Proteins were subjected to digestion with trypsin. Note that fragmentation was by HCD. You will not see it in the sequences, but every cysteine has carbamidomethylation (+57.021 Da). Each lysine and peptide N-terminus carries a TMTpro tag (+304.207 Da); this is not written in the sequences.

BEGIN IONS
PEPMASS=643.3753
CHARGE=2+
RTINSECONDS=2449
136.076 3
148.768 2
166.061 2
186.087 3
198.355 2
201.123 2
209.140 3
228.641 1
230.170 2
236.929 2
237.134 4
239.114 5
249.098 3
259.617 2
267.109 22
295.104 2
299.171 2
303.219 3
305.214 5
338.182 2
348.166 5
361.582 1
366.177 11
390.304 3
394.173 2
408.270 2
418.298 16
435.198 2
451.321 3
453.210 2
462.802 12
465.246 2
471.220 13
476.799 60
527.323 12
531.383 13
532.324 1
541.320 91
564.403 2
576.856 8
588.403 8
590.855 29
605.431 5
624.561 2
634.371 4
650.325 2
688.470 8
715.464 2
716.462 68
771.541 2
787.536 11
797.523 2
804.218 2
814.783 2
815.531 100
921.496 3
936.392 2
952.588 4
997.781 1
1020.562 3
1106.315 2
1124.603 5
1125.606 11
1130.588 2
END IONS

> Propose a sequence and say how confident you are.
LIGQVHEVS
Confidence in the match: confident
Not ruled out: nothing close

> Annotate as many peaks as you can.
y4 471.220 | b1 418.298 | b2 531.383 | b3 588.403 | b4 716.462 | b5 815.531 | b6 952.588 | b6++ 476.799 | b7++ 541.320 | b8++ 590.855 | y4-H2O 453.210 | b5-H2O 797.523 | a1 390.304 | a4 688.470 | a5 787.536 | precursor-H2O++ 634.371 | internal-GQ 186.087 | internal-VH-CO 209.140 | internal-VH 237.134 | internal-HE-CO 239.114 | internal-HE-H2O 249.098 | internal-HE 267.109 | internal-IGQ 299.171 | internal-VHE-H2O 348.166 | internal-VHE 366.177 | internal-VHEV 465.246 | whole tag 305.214

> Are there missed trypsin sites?
No, none.

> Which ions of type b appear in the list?
b1, b2, b3, b4, b5, b6, b7 and b8.